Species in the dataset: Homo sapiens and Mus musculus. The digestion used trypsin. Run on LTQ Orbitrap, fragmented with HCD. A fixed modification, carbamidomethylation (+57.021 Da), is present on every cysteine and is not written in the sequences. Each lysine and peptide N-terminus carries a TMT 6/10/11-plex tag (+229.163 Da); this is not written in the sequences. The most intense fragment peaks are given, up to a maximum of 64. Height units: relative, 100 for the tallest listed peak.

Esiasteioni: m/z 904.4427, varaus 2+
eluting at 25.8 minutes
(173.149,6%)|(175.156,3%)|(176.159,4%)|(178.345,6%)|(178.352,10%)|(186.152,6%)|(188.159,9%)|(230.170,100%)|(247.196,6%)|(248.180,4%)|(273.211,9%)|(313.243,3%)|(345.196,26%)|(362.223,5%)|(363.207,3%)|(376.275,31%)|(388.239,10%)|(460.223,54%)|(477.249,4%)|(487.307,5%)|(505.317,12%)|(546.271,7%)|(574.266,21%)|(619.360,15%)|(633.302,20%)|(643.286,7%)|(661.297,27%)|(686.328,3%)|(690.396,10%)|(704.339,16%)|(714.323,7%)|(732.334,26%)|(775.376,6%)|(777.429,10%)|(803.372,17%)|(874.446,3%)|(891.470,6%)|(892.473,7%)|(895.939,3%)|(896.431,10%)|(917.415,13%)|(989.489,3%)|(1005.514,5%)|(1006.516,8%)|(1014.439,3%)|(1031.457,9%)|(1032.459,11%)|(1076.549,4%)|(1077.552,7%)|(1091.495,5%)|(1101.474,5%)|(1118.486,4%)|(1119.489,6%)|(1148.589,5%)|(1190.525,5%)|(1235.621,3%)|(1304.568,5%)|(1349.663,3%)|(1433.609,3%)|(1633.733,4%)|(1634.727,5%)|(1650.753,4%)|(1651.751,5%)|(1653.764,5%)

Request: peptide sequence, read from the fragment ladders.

Precursor m/z = 904.4427, charge = 2+, neutral mass = 1806.871 Da.

Beginning at water plus a proton (19.018), read the y ions from the C-terminus:
y1 376.275: +357.257 = K(+229.16)
y2 505.317: +129.042 = E
y3 619.360: +114.043 = N
y4 690.396: +71.036 = A
y5 777.429: +87.033 = S
y6 891.470: +114.041 = N
y7 1005.514: +114.044 = N
y8 1076.549: +71.035 = A
Remainder from the last y ion to MH+: 731.33 = a stretch that the mass alone does not identify

From the N-terminus, the b series, with one proton (1.007) as its origin:
b1 345.196: +344.189 = D with the terminal +229.16
b2 460.223: +115.027 = D
b3 574.266: +114.043 = N
b4 661.297: +87.031 = S
b5 732.334: +71.037 = A
b6 803.372: +71.038 = A
b7 917.415: +114.043 = N
b8 1031.457: +114.042 = N
b9 1118.486: +87.029 = S

The peptide assignment is DDNSAANNSANEK, for which the calculated mass is 1806.875 Da.

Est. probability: 0.99
Fragment assignments:
whole tag: 230.170
b1: 345.196
y1: 376.275
b2: 460.223
y2-H2O: 487.307
y2: 505.317
a3: 546.271
b3: 574.266
y3: 619.360
a4: 633.302
b4-H2O: 643.286
b4: 661.297
y4: 690.396
a5: 704.339
b5-H2O: 714.323
b5: 732.334
a6: 775.376
y5: 777.429
b6: 803.372
y6-NH3: 874.446
y6: 891.470
b7: 917.415
y7: 1005.514
b8-NH3: 1014.439
b8: 1031.457
b8 isotope: 1032.459
y8: 1076.549
b9: 1118.486